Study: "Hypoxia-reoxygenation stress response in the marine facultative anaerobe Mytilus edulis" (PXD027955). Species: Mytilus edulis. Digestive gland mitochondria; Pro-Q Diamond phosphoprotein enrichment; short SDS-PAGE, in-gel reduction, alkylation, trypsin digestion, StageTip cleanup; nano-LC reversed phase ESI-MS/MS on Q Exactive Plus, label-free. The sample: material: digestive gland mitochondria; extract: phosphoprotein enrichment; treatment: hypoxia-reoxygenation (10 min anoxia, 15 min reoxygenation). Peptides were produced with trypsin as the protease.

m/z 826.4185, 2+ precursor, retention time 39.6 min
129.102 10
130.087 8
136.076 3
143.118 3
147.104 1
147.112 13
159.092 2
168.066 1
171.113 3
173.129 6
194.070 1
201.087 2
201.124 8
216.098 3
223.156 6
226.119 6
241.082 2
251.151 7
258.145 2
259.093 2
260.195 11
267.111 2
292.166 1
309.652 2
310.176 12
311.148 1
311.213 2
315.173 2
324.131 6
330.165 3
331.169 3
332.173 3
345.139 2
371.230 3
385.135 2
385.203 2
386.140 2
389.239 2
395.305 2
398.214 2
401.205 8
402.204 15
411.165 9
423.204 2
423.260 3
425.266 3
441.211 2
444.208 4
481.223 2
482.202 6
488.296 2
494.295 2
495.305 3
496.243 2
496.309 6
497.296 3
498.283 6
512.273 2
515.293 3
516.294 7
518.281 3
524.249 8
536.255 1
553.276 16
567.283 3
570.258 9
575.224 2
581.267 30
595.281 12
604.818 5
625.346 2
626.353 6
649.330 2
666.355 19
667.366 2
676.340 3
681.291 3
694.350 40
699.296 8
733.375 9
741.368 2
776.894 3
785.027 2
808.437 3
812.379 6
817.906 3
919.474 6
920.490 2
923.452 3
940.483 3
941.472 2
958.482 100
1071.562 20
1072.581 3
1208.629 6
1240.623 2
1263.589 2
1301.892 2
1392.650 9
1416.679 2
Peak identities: y1 +K at 147.112; y2 +L at 260.195; y3 +E at 389.239; y4 +E at 518.281; y6 +SQ at 733.375; y8 +PQ at 958.482; y9 +L at 1071.562; y10 +H at 1208.629; y10++ at 604.818; y13++ +SGE at 741.368; y14++ +A at 776.894; b2 +VA at 171.113; b3 +S at 258.145; b5 +GE at 444.208; b6 +H at 581.267; b7 +L at 694.350; b9 +PQ at 919.474; b12 +SQE at 1263.589; b13 +E at 1392.650; y1-H2O at 129.102; y1-NH3 at 130.087; y3-H2O at 371.230; y8-H2O at 940.483; y8-NH3 at 941.472; b7-H2O at 676.340; a2 at 143.118; a6 at 553.276; a7 at 666.355; p-NH3++ at 817.906; int(QS) at 216.098; int(HL-CO) at 223.156; int(PQ) at 226.119; int(EE-H2O) at 241.082; int(HL) at 251.151; int(EE) at 259.093; int(GEH) at 324.131; int(SQE) at 345.139; int(SGEH) at 411.165; int(PQSQ) at 441.211; int(PQSQEE) at 699.296
Leading candidate: VASGEHLPQSQEELK (confidence 99%)
Mods: none
Theoretical neutral mass: 1650.8213 Da
Mass error: +0.7 ppm
Matched intensity: 65%
Bond coverage: 11 of 14
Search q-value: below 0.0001
Order not fixed by the main ion series: G4-E5, P8-Q9, S10-Q11